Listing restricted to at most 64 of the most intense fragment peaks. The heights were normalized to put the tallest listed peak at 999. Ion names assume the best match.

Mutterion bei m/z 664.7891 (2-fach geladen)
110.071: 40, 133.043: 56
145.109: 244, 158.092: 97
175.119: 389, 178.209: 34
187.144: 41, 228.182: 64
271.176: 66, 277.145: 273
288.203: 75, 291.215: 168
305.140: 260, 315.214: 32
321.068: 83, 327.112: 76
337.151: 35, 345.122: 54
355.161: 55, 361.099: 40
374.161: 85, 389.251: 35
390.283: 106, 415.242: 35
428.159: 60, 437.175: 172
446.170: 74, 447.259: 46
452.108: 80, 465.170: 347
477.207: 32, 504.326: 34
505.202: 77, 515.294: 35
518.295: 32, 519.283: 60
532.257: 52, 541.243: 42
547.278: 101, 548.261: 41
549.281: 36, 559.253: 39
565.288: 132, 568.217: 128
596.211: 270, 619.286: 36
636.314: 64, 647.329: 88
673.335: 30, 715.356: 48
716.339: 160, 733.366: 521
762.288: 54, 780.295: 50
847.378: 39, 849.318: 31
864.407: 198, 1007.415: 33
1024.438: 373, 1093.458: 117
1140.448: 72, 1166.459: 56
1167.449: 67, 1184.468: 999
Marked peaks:
m/z 133.043: imm. C(cam)
m/z 145.109: whole tag
m/z 158.092: y1-17
m/z 175.119: y1
m/z 271.176: y2-17
m/z 277.145: a1
m/z 288.203: y2
m/z 305.140: b1
m/z 327.112: internal PSC[+57.0215]-18
m/z 345.122: internal PSC[+57.0215]
m/z 389.251: y3
m/z 437.175: a2
m/z 446.170: internal PSC[+57.0215]T
m/z 465.170: b2
m/z 532.257: y4-17
m/z 549.281: y4
m/z 559.253: internal PSC[+57.0215]TL
m/z 568.217: a3
m/z 596.211: b3
m/z 619.286: y5-17
m/z 636.314: y5
m/z 715.356: y6-18
m/z 716.339: y6-17
m/z 733.366: y6
m/z 762.288: b5-18
m/z 780.295: b5
m/z 847.378: y7-17
m/z 864.407: y7
m/z 1007.415: y8-17
m/z 1024.438: y8
Proposed sequence: [+144.1021]-C[+57.0215]C[+57.0215]MPSC[+57.0215]TLR
Confidence: 0.99
Could also be: none in contention
Molecular formula: C48[13C]3H89N16[15N]O16S4; Calculated mass: 1327.5627 Da; Error: +0.7 ppm; Share of listed intensity explained: 59%; Cleavages seen: 8 of 8; Precursor neutral mass: 1327.564 Da

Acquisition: Organism: Mus musculus. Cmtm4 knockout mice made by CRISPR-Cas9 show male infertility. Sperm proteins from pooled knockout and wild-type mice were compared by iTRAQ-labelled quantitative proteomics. Experimental condition: material: sperm; itraq mix: Cmtm4 knockout and wild type. Protease: trypsin. These spectra were measured on Q Exactive.